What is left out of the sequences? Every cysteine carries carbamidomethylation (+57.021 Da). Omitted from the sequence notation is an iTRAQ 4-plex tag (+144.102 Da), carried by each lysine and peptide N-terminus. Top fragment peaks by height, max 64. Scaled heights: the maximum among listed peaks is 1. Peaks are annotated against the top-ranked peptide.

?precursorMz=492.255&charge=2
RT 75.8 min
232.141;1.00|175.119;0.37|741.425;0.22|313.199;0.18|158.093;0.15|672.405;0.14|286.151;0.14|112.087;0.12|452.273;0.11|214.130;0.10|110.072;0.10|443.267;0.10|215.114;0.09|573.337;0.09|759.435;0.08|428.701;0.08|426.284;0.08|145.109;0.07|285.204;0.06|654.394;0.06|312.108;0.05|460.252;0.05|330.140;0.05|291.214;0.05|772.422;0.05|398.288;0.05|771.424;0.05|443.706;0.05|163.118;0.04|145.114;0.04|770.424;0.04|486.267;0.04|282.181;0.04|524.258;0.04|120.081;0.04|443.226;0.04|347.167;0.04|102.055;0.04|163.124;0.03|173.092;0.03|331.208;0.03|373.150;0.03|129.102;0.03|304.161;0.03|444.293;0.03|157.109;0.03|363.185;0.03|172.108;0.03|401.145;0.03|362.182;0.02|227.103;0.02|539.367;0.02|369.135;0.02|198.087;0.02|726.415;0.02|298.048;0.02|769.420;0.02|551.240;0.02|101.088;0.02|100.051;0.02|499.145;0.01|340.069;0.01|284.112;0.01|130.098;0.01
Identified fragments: imm. R-NH3 at 112.087, cleaved tag at 145.109, y(1)-H2O at 157.109, y(1)-NH3 at 158.093, y(1) at 175.119, y(2)-H2O at 214.130, y(2)-NH3 at 215.114, y(2) at 232.141, a(1) at 284.112, b(1) at 312.108, b(2)-H3PO4 at 313.199, y(3)-NH3 at 330.140, y(3) at 347.167, b(3)-H3PO4 at 426.284, y(4)-NH3 at 443.226, prec-H3PO4++ at 443.267, y(4) at 460.252, b(3) at 524.258, b(4)-H3PO4 at 539.367, y(5) at 573.337, b(5)-H3PO4 at 654.394, y(6) at 672.405
Suggested sequence: S[Phospho]VILDGR
Confidence: near certain
Modifications: phosphorylation on S1; Theoretical neutral mass: 982.4970 Da; Explained intensity: 61%; Cleavages seen: 6 of 6; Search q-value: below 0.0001; Protein: Rho GTPase-activating protein 31 (Arhgap31, A6X8Z5); Residues: 1413-1419; Species: Mus musculus; Measured neutral mass: 982.495 Da

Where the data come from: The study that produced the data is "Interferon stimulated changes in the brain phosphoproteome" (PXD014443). The sample under study is from Mus musculus. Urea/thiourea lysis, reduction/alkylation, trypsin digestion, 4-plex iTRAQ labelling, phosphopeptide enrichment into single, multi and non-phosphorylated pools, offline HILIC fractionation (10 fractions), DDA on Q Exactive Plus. Sample conditions: material: primary astrocytes; extract: singly phosphorylated peptides; fraction: 2. The sample was digested using trypsin.